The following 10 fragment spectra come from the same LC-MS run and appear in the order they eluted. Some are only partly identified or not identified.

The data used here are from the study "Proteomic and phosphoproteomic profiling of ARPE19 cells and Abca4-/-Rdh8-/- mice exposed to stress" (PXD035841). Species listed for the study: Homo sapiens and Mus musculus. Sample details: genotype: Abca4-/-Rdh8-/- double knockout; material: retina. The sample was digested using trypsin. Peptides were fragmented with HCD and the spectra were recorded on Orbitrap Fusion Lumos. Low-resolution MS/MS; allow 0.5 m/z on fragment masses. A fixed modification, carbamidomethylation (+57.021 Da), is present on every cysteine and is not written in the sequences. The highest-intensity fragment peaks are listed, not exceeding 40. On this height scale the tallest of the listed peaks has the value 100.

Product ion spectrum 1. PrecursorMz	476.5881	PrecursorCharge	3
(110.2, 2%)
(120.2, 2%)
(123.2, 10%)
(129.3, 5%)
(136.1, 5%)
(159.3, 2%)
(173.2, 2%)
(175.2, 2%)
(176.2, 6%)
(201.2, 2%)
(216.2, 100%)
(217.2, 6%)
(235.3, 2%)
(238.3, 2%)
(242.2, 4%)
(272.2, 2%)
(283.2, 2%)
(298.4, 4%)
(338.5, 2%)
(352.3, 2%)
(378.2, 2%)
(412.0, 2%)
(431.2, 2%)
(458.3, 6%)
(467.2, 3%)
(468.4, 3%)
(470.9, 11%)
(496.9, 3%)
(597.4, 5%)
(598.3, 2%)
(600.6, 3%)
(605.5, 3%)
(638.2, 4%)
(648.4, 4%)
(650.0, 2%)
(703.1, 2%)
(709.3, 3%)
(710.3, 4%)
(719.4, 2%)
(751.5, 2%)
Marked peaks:
638.2 → y4
709.3 → y5 +A
650.0 → y10^2
605.5 → b5
110.2 → imm. H
136.1 → imm. Y
Sequences that fit:
1. KVDYVLAYHYR picked at isotope +1 (confidence 99%)
Modifications: none
Explained intensity: 9%
Backbone bonds with an ion: 4 of 10

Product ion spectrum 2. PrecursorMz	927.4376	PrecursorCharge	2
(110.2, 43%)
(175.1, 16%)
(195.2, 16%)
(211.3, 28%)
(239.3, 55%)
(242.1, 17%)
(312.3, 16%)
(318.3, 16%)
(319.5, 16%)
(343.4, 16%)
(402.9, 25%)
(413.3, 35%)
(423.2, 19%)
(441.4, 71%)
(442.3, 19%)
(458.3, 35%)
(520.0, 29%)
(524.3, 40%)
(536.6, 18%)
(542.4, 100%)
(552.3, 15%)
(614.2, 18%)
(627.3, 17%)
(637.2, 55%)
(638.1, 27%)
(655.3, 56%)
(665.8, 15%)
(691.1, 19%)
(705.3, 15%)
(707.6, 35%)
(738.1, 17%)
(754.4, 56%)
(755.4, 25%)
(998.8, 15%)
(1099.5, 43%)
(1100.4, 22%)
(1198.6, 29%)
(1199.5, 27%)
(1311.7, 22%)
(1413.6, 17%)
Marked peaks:
755.4 → y5
1099.5 → y9
1198.6 → y10 +V
1311.7 → y11 +L
441.4 → b4
542.4 → b5 +T
655.3 → b6 +L
754.4 → b7 +V
423.2 → b4-H2O
524.3 → b5-H2O
637.2 → b6-H2O
627.3 → a6
175.1 → y1 or a2
110.2 → imm. H
442.3 → b4 M+1
638.1 → b6-H2O M+1
1100.4 → y9 M+1
1199.5 → y10 M+1
Sequences that fit:
1. SDTHTLVTSGVYAWCR picked at isotope +1 (confidence 90%)
Modifications: only the fixed ones
Explained intensity: 58%
Backbone bonds with an ion: 5 of 15

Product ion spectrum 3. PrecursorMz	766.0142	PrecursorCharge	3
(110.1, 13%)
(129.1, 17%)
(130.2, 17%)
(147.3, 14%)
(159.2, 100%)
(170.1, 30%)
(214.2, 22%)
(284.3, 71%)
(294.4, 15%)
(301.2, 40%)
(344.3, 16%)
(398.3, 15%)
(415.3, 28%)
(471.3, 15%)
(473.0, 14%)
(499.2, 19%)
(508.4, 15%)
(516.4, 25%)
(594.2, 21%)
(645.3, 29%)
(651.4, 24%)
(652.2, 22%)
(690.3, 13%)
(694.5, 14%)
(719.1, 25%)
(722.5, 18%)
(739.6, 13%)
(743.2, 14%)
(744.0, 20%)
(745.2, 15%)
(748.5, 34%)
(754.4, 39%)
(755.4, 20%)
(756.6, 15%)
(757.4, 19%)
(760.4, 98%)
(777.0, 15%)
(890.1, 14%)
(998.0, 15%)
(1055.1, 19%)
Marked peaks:
147.3 → y1 +K
294.4 → y2 +F
508.4 → y4 +DV
645.3 → y5 +H
719.1 → y12^2
594.2 → y15^3 +PMD
998.0 → y17^2 +NT
1055.1 → y18^2 +N
301.2 → b2 +WN
415.3 → b3 +N
516.4 → b4 +T
757.4 → b13^2
129.1 → y1-H2O
130.2 → y1-NH3
284.3 → b2-NH3
398.3 → b3-NH3
748.5 → b13-H2O^2
110.1 → imm. H
159.2 → imm. W
Sequences that fit:
1. WNNTPMDEALHFGHHDVFK picked at isotope +1 (confidence 70%)

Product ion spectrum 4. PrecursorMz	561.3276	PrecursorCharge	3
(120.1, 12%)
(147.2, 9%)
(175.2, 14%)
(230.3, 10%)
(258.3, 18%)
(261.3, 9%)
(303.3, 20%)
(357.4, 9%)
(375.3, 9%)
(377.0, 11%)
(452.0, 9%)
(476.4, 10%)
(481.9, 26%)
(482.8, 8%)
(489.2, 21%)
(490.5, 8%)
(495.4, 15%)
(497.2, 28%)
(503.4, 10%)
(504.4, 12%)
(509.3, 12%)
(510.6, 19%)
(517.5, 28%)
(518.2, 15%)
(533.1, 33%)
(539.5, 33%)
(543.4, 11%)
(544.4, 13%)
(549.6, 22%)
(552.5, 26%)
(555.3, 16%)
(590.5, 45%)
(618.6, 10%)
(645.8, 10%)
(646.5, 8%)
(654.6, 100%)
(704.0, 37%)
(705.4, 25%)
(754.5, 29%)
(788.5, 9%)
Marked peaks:
476.4 → y8^2
533.1 → y9^2 +L
590.5 → y10^2 +N[Deamidated]
704.0 → y12^2 +VQ
549.6 → b10^2
147.2 → a2
175.2 → y1 or b2
375.3 → y3 or b4
503.4 → b5 or y13^3
654.6 → y11^2 or b12^2
754.5 → b14^2 or y13^2
Sequences that fit:
1. SSTVQN[Deamidated]LLRPPIISR (confidence 90%)
Modifications: deamidation on N6
Precursor mass error: +5.2 ppm
Explained intensity: 41%
Backbone bonds with an ion: 5 of 14

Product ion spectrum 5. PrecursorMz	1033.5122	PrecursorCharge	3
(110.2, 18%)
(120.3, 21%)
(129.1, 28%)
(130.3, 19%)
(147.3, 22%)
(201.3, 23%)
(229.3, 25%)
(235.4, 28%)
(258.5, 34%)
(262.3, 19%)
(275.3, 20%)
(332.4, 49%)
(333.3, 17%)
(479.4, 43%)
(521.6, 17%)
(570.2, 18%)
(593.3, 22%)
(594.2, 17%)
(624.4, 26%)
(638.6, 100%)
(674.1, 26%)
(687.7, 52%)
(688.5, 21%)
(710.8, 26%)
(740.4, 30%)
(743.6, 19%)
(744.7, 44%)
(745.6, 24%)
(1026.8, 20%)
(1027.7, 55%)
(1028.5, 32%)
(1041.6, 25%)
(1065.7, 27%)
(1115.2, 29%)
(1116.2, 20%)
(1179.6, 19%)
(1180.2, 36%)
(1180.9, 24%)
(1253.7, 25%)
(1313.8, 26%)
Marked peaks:
147.3 → y1 +K
275.3 → y2 +Q
332.4 → y3 +G
479.4 → y4 +F
593.3 → y5 +N
740.4 → y6 +F
1313.8 → y11
229.3 → b2 +EV
1041.6 → b9
521.6 → b9^2
570.2 → b10^2 +P
638.6 → b11^2 +H
744.7 → b13^2 +VL
1065.7 → b18^2
1115.2 → b19^2 +V
1179.6 → b20^2 +E
129.1 → y1-H2O
201.3 → a2
1027.7 → precursor-H2O^3
110.2 → imm. H
120.3 → imm. F
Sequences that fit:
1. EVLADRPLFPHVLCHNCAVEFNFGQK picked at isotope +1 (confidence 90%)
Modifications: only the fixed ones
Explained intensity: 58%
Backbone bonds with an ion: 14 of 25

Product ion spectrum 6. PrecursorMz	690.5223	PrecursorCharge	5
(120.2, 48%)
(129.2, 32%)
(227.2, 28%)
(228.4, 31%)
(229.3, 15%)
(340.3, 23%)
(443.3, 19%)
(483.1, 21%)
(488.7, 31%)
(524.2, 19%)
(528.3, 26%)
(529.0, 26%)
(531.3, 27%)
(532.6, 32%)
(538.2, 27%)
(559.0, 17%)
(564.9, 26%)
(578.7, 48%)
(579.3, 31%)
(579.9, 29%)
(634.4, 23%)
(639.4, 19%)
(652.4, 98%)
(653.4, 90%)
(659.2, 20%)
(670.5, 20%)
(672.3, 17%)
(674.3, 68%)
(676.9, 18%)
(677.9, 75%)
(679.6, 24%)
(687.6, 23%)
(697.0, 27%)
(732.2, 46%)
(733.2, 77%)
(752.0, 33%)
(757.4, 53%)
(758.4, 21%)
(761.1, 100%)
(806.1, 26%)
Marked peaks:
531.3 → y4
757.4 → y6 +PE
443.3 → y7^2 +K
528.3 → y9^2 +GL
652.4 → y11^2 +FT
806.1 → y13^2 +FC
532.6 → b9^2
639.4 → b11^2 +IT
697.0 → b12^2 +D
761.1 → b13^2 +Q
120.2 → imm. F
758.4 → y6 M+1
Sequences that fit:
1. EGSSHNWQHITDQIGM[Oxidation]FCFTGLKPEQVER picked at isotope +1 (confidence 75%)
2. EGSSHN[Deamidated]WQHITDQIGM[Oxidation]FCFTGLKPEQVER (confidence 5%)
3. EGSSHNWQHITDQ[Deamidated]IGM[Oxidation]FCFTGLKPEQVER (confidence 5%)

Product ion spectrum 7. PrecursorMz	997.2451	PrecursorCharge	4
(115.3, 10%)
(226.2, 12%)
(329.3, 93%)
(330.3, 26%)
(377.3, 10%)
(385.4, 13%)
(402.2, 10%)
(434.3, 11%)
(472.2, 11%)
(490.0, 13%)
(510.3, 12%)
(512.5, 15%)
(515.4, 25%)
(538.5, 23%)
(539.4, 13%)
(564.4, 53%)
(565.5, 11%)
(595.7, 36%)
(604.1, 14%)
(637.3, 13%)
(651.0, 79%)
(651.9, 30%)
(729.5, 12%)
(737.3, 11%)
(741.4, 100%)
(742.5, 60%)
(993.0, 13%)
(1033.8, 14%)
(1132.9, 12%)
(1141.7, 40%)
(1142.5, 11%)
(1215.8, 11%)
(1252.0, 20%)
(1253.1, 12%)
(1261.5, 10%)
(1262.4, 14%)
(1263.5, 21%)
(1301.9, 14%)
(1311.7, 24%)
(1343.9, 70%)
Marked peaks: no ion series assigned
Sequences that fit: none found

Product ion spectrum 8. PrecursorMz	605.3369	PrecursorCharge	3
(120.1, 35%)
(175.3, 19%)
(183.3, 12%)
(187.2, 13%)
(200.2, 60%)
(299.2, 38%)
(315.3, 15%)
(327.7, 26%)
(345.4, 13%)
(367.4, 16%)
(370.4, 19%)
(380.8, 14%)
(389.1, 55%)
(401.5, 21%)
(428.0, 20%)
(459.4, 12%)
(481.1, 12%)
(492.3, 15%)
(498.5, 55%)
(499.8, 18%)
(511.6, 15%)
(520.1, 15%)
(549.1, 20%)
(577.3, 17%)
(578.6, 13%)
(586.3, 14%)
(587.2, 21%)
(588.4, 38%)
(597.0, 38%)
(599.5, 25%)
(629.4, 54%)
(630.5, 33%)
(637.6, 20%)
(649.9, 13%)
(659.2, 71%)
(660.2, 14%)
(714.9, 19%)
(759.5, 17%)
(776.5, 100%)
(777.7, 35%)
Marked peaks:
175.3 → y1 +R
401.5 → y3 +II
629.4 → y5 +GK[Carbamyl]
315.3 → y5^2
776.5 → y6 +F
389.1 → y6^2
659.2 → y12^2
200.2 → b2 +AQ
299.2 → b3 +V
370.4 → b4 +A
498.5 → b5 +Q
520.1 → b11^2
759.5 → y6-NH3
183.3 → b2-NH3
599.5 → precursor-H2O^3
120.1 → imm. F
777.7 → y6 M+1
Sequences that fit:
1. AQVAQPGGDTIFGK[Carbamyl]IIR (confidence 90%)
Modifications: carbamylation on K14
Precursor mass error: +2.3 ppm
Explained intensity: 60%
Backbone bonds with an ion: 8 of 16

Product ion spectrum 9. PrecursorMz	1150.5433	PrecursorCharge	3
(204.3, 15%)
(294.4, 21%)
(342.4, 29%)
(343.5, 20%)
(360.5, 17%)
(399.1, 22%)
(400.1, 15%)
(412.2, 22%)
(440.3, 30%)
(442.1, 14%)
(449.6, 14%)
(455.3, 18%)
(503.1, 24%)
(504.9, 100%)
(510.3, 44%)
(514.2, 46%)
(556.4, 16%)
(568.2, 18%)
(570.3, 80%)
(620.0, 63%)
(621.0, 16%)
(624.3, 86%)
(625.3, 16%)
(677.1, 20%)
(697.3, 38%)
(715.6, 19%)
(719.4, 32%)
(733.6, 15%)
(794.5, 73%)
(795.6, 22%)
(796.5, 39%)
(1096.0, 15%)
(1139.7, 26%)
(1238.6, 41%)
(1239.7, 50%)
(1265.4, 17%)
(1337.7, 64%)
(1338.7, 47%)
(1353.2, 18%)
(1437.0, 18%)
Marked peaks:
294.4 → y2 +FK
510.3 → y4 +DT
624.3 → y5 +N
794.5 → y7 +GL
1337.7 → y12
1437.0 → y13 +V
342.4 → b3 +NRA
568.2 → b5 +PE
697.3 → b6 +E
796.5 → b7 +V
399.1 → b7^2
449.6 → b8^2 +T
514.2 → b9^2 +E
1139.7 → b10 +L
570.3 → b10^2
1238.6 → b11 +V
620.0 → b11^2
625.3 → y5 M+1
795.6 → y7 M+1
1338.7 → y12 M+1
Sequences that fit:
1. NRAPEEVTELVLDNCLCVN[Deamidated]GEIEGLNDTFK (confidence 35%)

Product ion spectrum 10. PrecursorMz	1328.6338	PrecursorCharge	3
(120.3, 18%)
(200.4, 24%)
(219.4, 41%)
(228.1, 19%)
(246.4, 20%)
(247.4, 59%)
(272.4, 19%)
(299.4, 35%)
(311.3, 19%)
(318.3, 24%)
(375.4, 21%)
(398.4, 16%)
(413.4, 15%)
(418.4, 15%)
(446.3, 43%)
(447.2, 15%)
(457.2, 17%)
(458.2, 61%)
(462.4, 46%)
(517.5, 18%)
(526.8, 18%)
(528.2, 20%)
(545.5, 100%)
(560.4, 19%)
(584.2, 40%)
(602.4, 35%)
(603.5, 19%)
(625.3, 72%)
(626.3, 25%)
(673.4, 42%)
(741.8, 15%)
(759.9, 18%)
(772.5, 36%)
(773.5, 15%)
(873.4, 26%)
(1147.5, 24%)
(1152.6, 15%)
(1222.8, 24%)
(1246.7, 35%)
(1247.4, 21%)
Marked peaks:
560.4 → y10^2
1222.8 → y32^3
1246.7 → y33^3 +A
247.4 → b2 +FV
318.3 → b3 +A
446.3 → b4 +Q
545.5 → b5 +V
602.4 → b6 +G
219.4 → a2
418.4 → a4
517.5 → a5
120.3 → imm. F
447.2 → b4 M+1
Sequences that fit:
1. FVAQVGPEIEQFSIENSTDNPDLWFLHDQSSSAFK picked at isotope +1 (confidence 50%)